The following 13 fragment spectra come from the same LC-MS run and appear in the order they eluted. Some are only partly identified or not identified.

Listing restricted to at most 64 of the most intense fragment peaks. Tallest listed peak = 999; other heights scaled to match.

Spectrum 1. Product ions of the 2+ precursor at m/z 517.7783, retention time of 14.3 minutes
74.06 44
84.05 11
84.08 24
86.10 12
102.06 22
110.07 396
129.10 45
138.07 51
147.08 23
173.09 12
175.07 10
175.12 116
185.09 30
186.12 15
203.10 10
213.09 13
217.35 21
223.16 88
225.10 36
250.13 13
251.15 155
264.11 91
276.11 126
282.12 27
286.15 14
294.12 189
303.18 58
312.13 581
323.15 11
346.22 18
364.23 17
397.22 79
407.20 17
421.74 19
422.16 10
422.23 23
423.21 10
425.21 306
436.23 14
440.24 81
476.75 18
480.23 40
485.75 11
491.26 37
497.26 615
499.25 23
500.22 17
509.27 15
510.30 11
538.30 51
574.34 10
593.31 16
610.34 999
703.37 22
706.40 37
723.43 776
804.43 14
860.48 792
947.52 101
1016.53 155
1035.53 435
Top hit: SSHLIGHQR, probability 0.99
Bonds covered: 8 of 8
Assignments:
74.06 44 ?
84.05 11 imm(Q-NH3)
84.08 24 ?
86.10 12 imm(L/I)
102.06 22 ?
110.07 396 imm(H)
129.10 45 ?
138.07 51 ?
147.08 23 a2
173.09 12 ?
175.07 10 b2
175.12 116 y1
185.09 30 ?
186.12 15 ?
203.10 10 ?
213.09 13 ?
217.35 21 ?
223.16 88 int(HL-CO)
225.10 36 int(SH)
250.13 13 ?
251.15 155 int(HL)
264.11 91 ?
276.11 126 ?
282.12 27 ?
286.15 14 y2-NH3
294.12 189 b3-H2O
303.18 58 y2
312.13 581 b3
323.15 11 int(GHQ)
346.22 18 ?
364.23 17 int(HLI)
397.22 79 a4
407.20 17 b4-H2O
421.74 19 ?
422.16 10 ?
422.23 23 y7-NH3²⁺
423.21 10 y3-NH3
425.21 306 b4
436.23 14 int(IGHQ)
440.24 81 y3
476.75 18 ?
480.23 40 y4-NH3
485.75 11 ?
491.26 37 ?
497.26 615 y4
499.25 23 ?
500.22 17 ?
509.27 15 prec-NH3²⁺
510.30 11 ?
538.30 51 b5
574.34 10 ?
593.31 16 y5-NH3
610.34 999 y5
703.37 22 ?
706.40 37 y6-NH3
723.43 776 y6
804.43 14 ?
860.48 792 y7
947.52 101 y8
1016.53 155 ?
1035.53 435 ?

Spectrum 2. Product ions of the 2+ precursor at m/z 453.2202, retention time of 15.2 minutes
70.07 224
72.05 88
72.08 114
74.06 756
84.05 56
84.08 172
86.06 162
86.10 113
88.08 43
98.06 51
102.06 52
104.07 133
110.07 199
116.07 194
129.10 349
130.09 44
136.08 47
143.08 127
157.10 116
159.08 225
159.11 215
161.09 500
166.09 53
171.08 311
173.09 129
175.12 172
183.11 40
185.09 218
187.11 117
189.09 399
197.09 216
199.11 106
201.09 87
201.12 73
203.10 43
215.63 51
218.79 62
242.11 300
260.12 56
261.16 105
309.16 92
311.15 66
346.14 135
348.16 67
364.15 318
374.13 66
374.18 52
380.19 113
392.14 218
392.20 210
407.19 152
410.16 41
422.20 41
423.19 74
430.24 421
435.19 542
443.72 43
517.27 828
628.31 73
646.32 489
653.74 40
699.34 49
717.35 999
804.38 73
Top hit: TSAESPASR, probability 0.99
Bonds covered: 6 of 8
Species: Homo sapiens
Assignments:
70.07 224 imm(P)
72.05 88 ?
72.08 114 ?
74.06 756 a1
84.05 56 imm(E-H2O)
84.08 172 ?
86.06 162 ?
86.10 113 ?
88.08 43 ?
98.06 51 ?
102.06 52 imm(E)
104.07 133 ?
110.07 199 ?
116.07 194 ?
129.10 349 ?
130.09 44 ?
136.08 47 ?
143.08 127 ?
157.10 116 int(SP-CO)
159.08 225 int(SA)
159.11 215 ?
161.09 500 a2
166.09 53 ?
171.08 311 b2-H2O
173.09 129 int(AE-CO)
175.12 172 y1
183.11 40 ?
185.09 218 int(SP)
187.11 117 ?
189.09 399 b2
197.09 216 ?
199.11 106 ?
201.09 87 int(AE)
201.12 73 ?
203.10 43 ?
215.63 51 y4²⁺
218.79 62 ?
242.11 300 b3-H2O
260.12 56 b3
261.16 105 ?
309.16 92 ?
311.15 66 ?
346.14 135 ?
348.16 67 ?
364.15 318 ?
374.13 66 ?
374.18 52 ?
380.19 113 ?
392.14 218 ?
392.20 210 ?
407.19 152 ?
410.16 41 ?
422.20 41 ?
423.19 74 ?
430.24 421 y4
435.19 542 ?
443.72 43 ?
517.27 828 y5
628.31 73 y6-H2O
646.32 489 y6
653.74 40 ?
699.34 49 y7-H2O
717.35 999 y7
804.38 73 y8

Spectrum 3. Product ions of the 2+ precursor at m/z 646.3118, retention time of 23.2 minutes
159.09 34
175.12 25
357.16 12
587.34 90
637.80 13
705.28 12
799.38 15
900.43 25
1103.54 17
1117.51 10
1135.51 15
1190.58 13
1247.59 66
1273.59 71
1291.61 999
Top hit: TSWTNDQGARR, probability 0.90
Bonds covered: 4 of 10
Species: Homo sapiens
Assignments:
159.09 34 imm(W)
175.12 25 y1
357.16 12 b3-H2O
587.34 90 y5
637.80 13 prec-NH3²⁺
705.28 12 b6
799.38 15 y7-NH3
900.43 25 y8-NH3
1103.54 17 y9
1117.51 10 b10
1135.51 15 ?
1190.58 13 y10
1247.59 66 ?
1273.59 71 ?
1291.61 999 prec

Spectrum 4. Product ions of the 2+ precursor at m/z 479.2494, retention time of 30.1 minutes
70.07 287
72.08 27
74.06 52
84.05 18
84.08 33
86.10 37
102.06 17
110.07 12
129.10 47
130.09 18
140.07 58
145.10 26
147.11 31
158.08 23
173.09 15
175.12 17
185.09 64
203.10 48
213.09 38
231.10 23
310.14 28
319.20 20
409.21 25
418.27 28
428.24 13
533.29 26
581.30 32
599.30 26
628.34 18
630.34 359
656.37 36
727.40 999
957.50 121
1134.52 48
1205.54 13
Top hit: ETPPDVTAK, probability 0.99
Bonds covered: 6 of 8
Species: Homo sapiens
Assignments:
70.07 287 imm(P)
72.08 27 imm(V)
74.06 52 imm(T)
84.05 18 imm(E-H2O)
84.08 33 imm(K-NH3)
86.10 37 ?
102.06 17 a1
110.07 12 ?
129.10 47 y1-H2O
130.09 18 y1-NH3
140.07 58 ?
145.10 26 int(TA-CO)
147.11 31 y1
158.08 23 ?
173.09 15 int(TA)
175.12 17 ?
185.09 64 ?
203.10 48 a2
213.09 38 b2-H2O
231.10 23 b2
310.14 28 b3-H2O
319.20 20 y3
409.21 25 int(PPDV)
418.27 28 y4
428.24 13 ?
533.29 26 y5
581.30 32 int(PPDVTA)
599.30 26 ?
628.34 18 ?
630.34 359 y6
656.37 36 ?
727.40 999 y7
957.50 121 ?
1134.52 48 ?
1205.54 13 ?

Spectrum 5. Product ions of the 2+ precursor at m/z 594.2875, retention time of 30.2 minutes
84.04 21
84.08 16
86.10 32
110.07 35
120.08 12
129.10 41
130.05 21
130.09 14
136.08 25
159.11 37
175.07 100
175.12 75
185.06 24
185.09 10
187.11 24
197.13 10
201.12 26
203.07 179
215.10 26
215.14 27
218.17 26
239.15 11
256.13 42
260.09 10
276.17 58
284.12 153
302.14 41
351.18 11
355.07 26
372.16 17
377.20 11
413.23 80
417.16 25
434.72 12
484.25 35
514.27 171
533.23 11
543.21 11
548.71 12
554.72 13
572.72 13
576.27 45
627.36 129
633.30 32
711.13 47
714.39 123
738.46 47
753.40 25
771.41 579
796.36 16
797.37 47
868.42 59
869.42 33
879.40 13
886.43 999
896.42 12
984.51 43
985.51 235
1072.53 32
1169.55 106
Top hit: DSVDGSLTHTR, probability 0.99
Bonds covered: 10 of 10
Species: Homo sapiens
Assignments:
84.04 21 ?
84.08 16 ?
86.10 32 imm(L/I)
110.07 35 imm(H)
120.08 12 ?
129.10 41 ?
130.05 21 ?
130.09 14 ?
136.08 25 ?
159.11 37 int(SV-CO)
175.07 100 a2
175.12 75 y1
185.06 24 b2-H2O
185.09 10 ?
187.11 24 int(SV)
197.13 10 int(LT-H2O)
201.12 26 int(SL)
203.07 179 b2
215.10 26 int(VD)
215.14 27 int(LT)
218.17 26 ?
239.15 11 ?
256.13 42 ?
260.09 10 int(DGS)
276.17 58 y2
284.12 153 b3-H2O
302.14 41 b3
351.18 11 ?
355.07 26 ?
372.16 17 ?
377.20 11 y7-H2O²⁺
413.23 80 y3
417.16 25 b4
434.72 12 y8-H2O²⁺
484.25 35 y9-H2O²⁺
514.27 171 y4
533.23 11 ?
543.21 11 ?
548.71 12 ?
554.72 13 ?
572.72 13 ?
576.27 45 ?
627.36 129 y5
633.30 32 ?
711.13 47 ?
714.39 123 y6
738.46 47 ?
753.40 25 y7-H2O
771.41 579 y7
796.36 16 ?
797.37 47 ?
868.42 59 y8-H2O
869.42 33 y8-NH3
879.40 13 ?
886.43 999 y8
896.42 12 ?
984.51 43 ?
985.51 235 y9
1072.53 32 y10
1169.55 106 ?

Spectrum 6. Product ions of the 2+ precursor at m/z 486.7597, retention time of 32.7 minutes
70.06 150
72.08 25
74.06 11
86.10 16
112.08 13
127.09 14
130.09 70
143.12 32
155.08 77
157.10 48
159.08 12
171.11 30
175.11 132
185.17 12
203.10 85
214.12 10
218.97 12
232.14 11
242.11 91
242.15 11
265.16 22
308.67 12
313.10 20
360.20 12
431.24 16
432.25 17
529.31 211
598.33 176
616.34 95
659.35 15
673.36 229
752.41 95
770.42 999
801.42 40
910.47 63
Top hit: TTPGSPSLGR, probability 0.99
Bonds covered: 6 of 9
Species: Homo sapiens
Assignments:
70.06 150 imm(P)
72.08 25 ?
74.06 11 a1
86.10 16 imm(L/I)
112.08 13 ?
127.09 14 int(PG-CO)
130.09 70 ?
143.12 32 int(LG-CO)
155.08 77 int(PG)
157.10 48 ?
159.08 12 ?
171.11 30 int(LG)
175.11 132 a2
185.17 12 ?
203.10 85 b2
214.12 10 ?
218.97 12 ?
232.14 11 y2
242.11 91 int(PGS)
242.15 11 ?
265.16 22 y5²⁺
308.67 12 y6²⁺
313.10 20 ?
360.20 12 ?
431.24 16 ?
432.25 17 y4
529.31 211 y5
598.33 176 y6-H2O
616.34 95 y6
659.35 15 ?
673.36 229 y7
752.41 95 y8-H2O
770.42 999 y8
801.42 40 ?
910.47 63 ?

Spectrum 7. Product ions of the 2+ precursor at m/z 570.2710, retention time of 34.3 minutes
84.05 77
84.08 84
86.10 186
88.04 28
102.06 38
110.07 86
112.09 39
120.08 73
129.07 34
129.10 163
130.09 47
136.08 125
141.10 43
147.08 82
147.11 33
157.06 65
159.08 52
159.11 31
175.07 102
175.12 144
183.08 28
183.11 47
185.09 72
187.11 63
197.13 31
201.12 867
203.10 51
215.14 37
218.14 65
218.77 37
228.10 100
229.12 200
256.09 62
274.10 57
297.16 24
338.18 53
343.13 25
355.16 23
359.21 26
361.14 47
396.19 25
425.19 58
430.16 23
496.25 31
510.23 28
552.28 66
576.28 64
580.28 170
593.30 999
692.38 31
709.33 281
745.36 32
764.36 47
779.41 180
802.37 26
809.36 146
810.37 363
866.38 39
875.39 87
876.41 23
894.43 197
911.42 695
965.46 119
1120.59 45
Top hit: DITTENQYR, probability 0.99
Bonds covered: 6 of 8
Species: Homo sapiens
Assignments:
84.05 77 imm(E-H2O)
84.08 84 ?
86.10 186 imm(L/I)
88.04 28 a1
102.06 38 imm(E)
110.07 86 ?
112.09 39 imm(R-NH3)
120.08 73 ?
129.07 34 ?
129.10 163 ?
130.09 47 ?
136.08 125 imm(Y)
141.10 43 ?
147.08 82 ?
147.11 33 ?
157.06 65 ?
159.08 52 ?
159.11 31 ?
175.07 102 ?
175.12 144 y1
183.08 28 ?
183.11 47 ?
185.09 72 int(TT-H2O)
187.11 63 ?
197.13 31 int(IT-H2O)
201.12 867 a2
203.10 51 int(TT)
215.14 37 int(IT)
218.14 65 ?
218.77 37 ?
228.10 100 ?
229.12 200 b2
256.09 62 ?
274.10 57 ?
297.16 24 ?
338.18 53 y2
343.13 25 ?
355.16 23 y5²⁺
359.21 26 ?
361.14 47 ?
396.19 25 ?
425.19 58 ?
430.16 23 ?
496.25 31 ?
510.23 28 ?
552.28 66 ?
576.28 64 ?
580.28 170 y4
593.30 999 ?
692.38 31 ?
709.33 281 y5
745.36 32 ?
764.36 47 ?
779.41 180 ?
802.37 26 ?
809.36 146 ?
810.37 363 y6
866.38 39 ?
875.39 87 ?
876.41 23 ?
894.43 197 ?
911.42 695 y7
965.46 119 ?
1120.59 45 ?

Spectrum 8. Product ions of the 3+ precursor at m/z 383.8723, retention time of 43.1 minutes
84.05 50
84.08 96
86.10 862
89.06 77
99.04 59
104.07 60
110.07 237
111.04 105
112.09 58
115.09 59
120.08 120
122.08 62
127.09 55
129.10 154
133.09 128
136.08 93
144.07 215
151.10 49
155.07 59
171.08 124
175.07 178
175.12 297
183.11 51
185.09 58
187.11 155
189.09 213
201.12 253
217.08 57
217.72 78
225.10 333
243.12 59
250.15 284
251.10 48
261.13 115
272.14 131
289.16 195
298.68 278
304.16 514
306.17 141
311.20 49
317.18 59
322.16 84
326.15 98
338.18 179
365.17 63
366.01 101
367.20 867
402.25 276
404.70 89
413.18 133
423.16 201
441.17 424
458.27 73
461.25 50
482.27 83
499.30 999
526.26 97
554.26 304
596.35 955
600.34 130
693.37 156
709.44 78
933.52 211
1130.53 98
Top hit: DTSHIPPLNR, probability 0.99
Bonds covered: 7 of 9
Species: Homo sapiens
Assignments:
84.05 50 ?
84.08 96 ?
86.10 862 imm(L/I)
89.06 77 ?
99.04 59 ?
104.07 60 ?
110.07 237 imm(H)
111.04 105 ?
112.09 58 imm(R-NH3)
115.09 59 ?
120.08 120 ?
122.08 62 ?
127.09 55 ?
129.10 154 ?
133.09 128 ?
136.08 93 ?
144.07 215 ?
151.10 49 ?
155.07 59 ?
171.08 124 ?
175.07 178 ?
175.12 297 y1
183.11 51 ?
185.09 58 ?
187.11 155 ?
189.09 213 a2
201.12 253 ?
217.08 57 b2
217.72 78 ?
225.10 333 int(SH)
243.12 59 ?
250.15 284 ?
251.10 48 ?
261.13 115 ?
272.14 131 y2-NH3
289.16 195 y2
298.68 278 y5²⁺
304.16 514 ?
306.17 141 ?
311.20 49 ?
317.18 59 ?
322.16 84 ?
326.15 98 int(TSH)
338.18 179 int(SHI)
365.17 63 ?
366.01 101 ?
367.20 867 ?
402.25 276 y3
404.70 89 ?
413.18 133 a4
423.16 201 b4-H2O
441.17 424 b4
458.27 73 y8-H2O²⁺
461.25 50 ?
482.27 83 y4-NH3
499.30 999 y4
526.26 97 a5
554.26 304 b5
596.35 955 y5
600.34 130 ?
693.37 156 ?
709.44 78 y6
933.52 211 y8
1130.53 98 ?

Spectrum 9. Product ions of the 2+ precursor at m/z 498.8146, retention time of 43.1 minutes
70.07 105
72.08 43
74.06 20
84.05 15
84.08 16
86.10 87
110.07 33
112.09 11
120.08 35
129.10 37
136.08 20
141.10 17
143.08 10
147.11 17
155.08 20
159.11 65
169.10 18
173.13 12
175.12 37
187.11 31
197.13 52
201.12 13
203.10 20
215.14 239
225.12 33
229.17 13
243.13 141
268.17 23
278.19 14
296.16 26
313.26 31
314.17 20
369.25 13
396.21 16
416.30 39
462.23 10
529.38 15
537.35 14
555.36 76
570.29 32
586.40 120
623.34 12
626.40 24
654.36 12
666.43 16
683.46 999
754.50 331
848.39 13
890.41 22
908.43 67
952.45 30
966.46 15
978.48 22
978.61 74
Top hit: EIAPGIIRK, probability 0.99
Bonds covered: 6 of 8
Species: Homo sapiens
Assignments:
70.07 105 imm(P)
72.08 43 ?
74.06 20 ?
84.05 15 imm(E-H2O)
84.08 16 imm(K-NH3)
86.10 87 imm(L/I)
110.07 33 ?
112.09 11 imm(R-NH3)
120.08 35 ?
129.10 37 y1-H2O
136.08 20 ?
141.10 17 int(AP-CO)
143.08 10 ?
147.11 17 y1
155.08 20 int(PG)
159.11 65 ?
169.10 18 int(AP)
173.13 12 ?
175.12 37 ?
187.11 31 ?
197.13 52 ?
201.12 13 ?
203.10 20 ?
215.14 239 a2
225.12 33 b2-H2O
229.17 13 ?
243.13 141 b2
268.17 23 int(PGI)
278.19 14 ?
296.16 26 b3-H2O
313.26 31 ?
314.17 20 b3
369.25 13 ?
396.21 16 ?
416.30 39 y3
462.23 10 ?
529.38 15 y4
537.35 14 int(PGIIR)
555.36 76 ?
570.29 32 ?
586.40 120 y5
623.34 12 ?
626.40 24 ?
654.36 12 ?
666.43 16 y6-NH3
683.46 999 y6
754.50 331 y7
848.39 13 ?
890.41 22 ?
908.43 67 ?
952.45 30 ?
966.46 15 ?
978.48 22 ?
978.61 74 ?

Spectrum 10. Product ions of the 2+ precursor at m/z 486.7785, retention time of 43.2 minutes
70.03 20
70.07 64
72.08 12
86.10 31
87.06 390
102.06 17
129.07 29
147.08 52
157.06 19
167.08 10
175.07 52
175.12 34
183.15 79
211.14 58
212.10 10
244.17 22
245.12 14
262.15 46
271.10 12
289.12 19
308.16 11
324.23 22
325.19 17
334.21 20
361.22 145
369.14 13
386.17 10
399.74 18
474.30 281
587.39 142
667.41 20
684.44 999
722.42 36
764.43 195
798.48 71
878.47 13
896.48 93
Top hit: SSNPVLLSR, probability 0.75
Assignments:
70.03 20 ?
70.07 64 imm(P)
72.08 12 imm(V)
86.10 31 imm(L/I)
87.06 390 imm(N)
102.06 17 ?
129.07 29 ?
147.08 52 a2
157.06 19 b2-H2O
167.08 10 ?
175.07 52 b2
175.12 34 y1
183.15 79 ?
211.14 58 ?
212.10 10 int(NP)
244.17 22 ?
245.12 14 y2-NH3
262.15 46 y2
271.10 12 b3-H2O
289.12 19 b3
308.16 11 ?
324.23 22 ?
325.19 17 ?
334.21 20 y6-NH3²⁺
361.22 145 ?
369.14 13 b4-NH3
386.17 10 b4
399.74 18 y7²⁺
474.30 281 ?
587.39 142 y5
667.41 20 y6-NH3
684.44 999 y6
722.42 36 ?
764.43 195 ?
798.48 71 y7
878.47 13 ?
896.48 93 ?

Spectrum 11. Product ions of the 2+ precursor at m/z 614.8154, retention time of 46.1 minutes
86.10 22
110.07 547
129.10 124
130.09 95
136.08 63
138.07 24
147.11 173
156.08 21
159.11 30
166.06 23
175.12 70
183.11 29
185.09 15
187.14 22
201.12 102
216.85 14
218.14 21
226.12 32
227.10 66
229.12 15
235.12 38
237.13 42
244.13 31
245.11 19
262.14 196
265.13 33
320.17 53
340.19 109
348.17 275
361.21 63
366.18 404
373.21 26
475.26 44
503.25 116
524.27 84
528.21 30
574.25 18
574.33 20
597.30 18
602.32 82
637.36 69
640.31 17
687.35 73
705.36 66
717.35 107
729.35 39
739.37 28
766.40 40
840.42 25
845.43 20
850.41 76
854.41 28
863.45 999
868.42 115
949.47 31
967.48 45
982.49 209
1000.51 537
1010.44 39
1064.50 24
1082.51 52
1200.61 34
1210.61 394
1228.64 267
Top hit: EVHPELYVDK, probability 0.99
Bonds covered: 8 of 9
Species: Homo sapiens
Assignments:
86.10 22 imm(L/I)
110.07 547 imm(H)
129.10 124 y1-H2O
130.09 95 y1-NH3
136.08 63 imm(Y)
138.07 24 ?
147.11 173 y1
156.08 21 ?
159.11 30 ?
166.06 23 ?
175.12 70 ?
183.11 29 ?
185.09 15 ?
187.14 22 ?
201.12 102 a2
216.85 14 ?
218.14 21 ?
226.12 32 ?
227.10 66 int(PE)
229.12 15 b2
235.12 38 int(HP)
237.13 42 int(VH)
244.13 31 y2-H2O
245.11 19 y2-NH3
262.14 196 y2
265.13 33 ?
320.17 53 ?
340.19 109 int(PEL)
348.17 275 b3-H2O
361.21 63 y3
366.18 404 b3
373.21 26 ?
475.26 44 ?
503.25 116 int(PELY)
524.27 84 y4
528.21 30 ?
574.25 18 ?
574.33 20 ?
597.30 18 ?
602.32 82 int(PELYV)
637.36 69 y5
640.31 17 ?
687.35 73 b6-H2O
705.36 66 b6
717.35 107 int(PELYVD)
729.35 39 ?
739.37 28 ?
766.40 40 y6
840.42 25 a7
845.43 20 ?
850.41 76 b7-H2O
854.41 28 ?
863.45 999 y7
868.42 115 b7
949.47 31 b8-H2O
967.48 45 b8
982.49 209 ?
1000.51 537 y8
1010.44 39 ?
1064.50 24 b9-H2O
1082.51 52 b9
1200.61 34 ?
1210.61 394 ?
1228.64 267 ?

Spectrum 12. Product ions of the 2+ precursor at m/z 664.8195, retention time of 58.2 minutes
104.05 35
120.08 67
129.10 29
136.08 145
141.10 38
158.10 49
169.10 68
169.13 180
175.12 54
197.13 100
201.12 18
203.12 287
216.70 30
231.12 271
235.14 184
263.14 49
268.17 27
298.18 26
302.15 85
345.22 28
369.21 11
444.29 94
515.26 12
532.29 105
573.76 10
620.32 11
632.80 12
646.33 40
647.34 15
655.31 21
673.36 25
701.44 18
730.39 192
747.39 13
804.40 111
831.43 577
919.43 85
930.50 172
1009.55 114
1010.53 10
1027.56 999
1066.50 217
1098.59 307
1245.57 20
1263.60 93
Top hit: YVFDGTNPPYR, probability 0.99
Bonds covered: 7 of 10
Species: Homo sapiens
Assignments:
104.05 35 ?
120.08 67 imm(F)
129.10 29 ?
136.08 145 imm(Y)
141.10 38 ?
158.10 49 ?
169.10 68 ?
169.13 180 ?
175.12 54 y1
197.13 100 ?
201.12 18 ?
203.12 287 ?
216.70 30 ?
231.12 271 ?
235.14 184 a2
263.14 49 b2
268.17 27 ?
298.18 26 ?
302.15 85 ?
345.22 28 ?
369.21 11 ?
444.29 94 ?
515.26 12 y4-NH3
532.29 105 y4
573.76 10 ?
620.32 11 ?
632.80 12 ?
646.33 40 y5
647.34 15 ?
655.31 21 ?
673.36 25 ?
701.44 18 ?
730.39 192 ?
747.39 13 y6
804.40 111 y7
831.43 577 ?
919.43 85 y8
930.50 172 ?
1009.55 114 ?
1010.53 10 ?
1027.56 999 ?
1066.50 217 y9
1098.59 307 ?
1245.57 20 ?
1263.60 93 ?

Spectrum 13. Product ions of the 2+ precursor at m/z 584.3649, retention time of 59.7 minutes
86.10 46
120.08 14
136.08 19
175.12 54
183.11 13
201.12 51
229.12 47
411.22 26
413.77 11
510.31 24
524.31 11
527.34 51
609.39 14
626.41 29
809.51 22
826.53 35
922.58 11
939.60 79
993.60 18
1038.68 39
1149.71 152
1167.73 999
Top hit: EVIPTIIRAR, probability 0.99
Bonds covered: 5 of 9
Species: Homo sapiens
Assignments:
86.10 46 imm(L/I)
120.08 14 ?
136.08 19 ?
175.12 54 y1
183.11 13 ?
201.12 51 a2
229.12 47 b2
411.22 26 ?
413.77 11 y7²⁺
510.31 24 ?
524.31 11 ?
527.34 51 ?
609.39 14 ?
626.41 29 ?
809.51 22 y7-NH3
826.53 35 y7
922.58 11 b8
939.60 79 y8
993.60 18 b9
1038.68 39 y9
1149.71 152 ?
1167.73 999 ?

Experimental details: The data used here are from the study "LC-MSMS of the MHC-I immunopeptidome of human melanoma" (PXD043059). The sample was sourced from Homo sapiens. Sample details: extract: MHC class I immunoprecipitated peptides. Note that the peptides were measured with no protease digestion. Mass spectrometer: orbitrap.